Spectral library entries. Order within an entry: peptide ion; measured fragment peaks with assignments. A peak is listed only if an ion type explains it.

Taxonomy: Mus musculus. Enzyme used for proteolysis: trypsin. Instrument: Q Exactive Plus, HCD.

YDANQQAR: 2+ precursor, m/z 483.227
84.045 170 Imm-Q-NH3
87.056 69 Imm-N
88.040 115 Imm-D
101.072 107 Imm-Q
112.087 80 Imm-R-NH3
136.076 999 Imm-Y
157.108 73 y1-H2O
158.093 173 y1-NH3
175.119 317 y1
246.156 77 y2
251.103 185 a2
279.098 262 b2
374.217 87 y3
502.274 147 y4
599.291 36 y5-NH3
616.318 209 y5
687.353 418 y6
802.381 267 y7
Estimated probability: 0.99

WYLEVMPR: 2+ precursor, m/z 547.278
84.045 117 Imm-E-H2O
86.097 999 Imm-L/I
102.055 26 Imm-E
136.075 186 Imm-Y
159.091 258 Imm-W
175.118 199 y1
255.145 75 y2-NH3
272.172 88 y2
322.154 293 a2
350.148 70 b2
403.208 41 y3
502.278 189 y4
538.756 32 p-NH3++
613.315 31 y5-H2O
631.321 159 y5
744.406 448 y6
907.460 164 y7
Estimated probability: 0.99

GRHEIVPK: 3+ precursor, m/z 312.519
70.066 999 Imm-P
72.081 614 Imm-V
74.061 154 y1++
84.045 215 Imm-E-H2O
84.081 693 Imm-K-NH3
86.097 919 Imm-L/I
102.055 224 Imm-E
110.072 523 Imm-H
112.087 82 Imm-R-NH3
129.102 756 y1-H2O
130.086 158 y1-NH3
147.113 242 y1
176.098 64 b3++
197.104 57 b2-NH3
214.131 96 b2
226.155 80 y2-H2O
240.619 134 b4++
244.166 311 y2
297.161 129 b5++
351.189 137 b3
480.231 239 b4
593.315 175 b5
Estimated probability: 0.99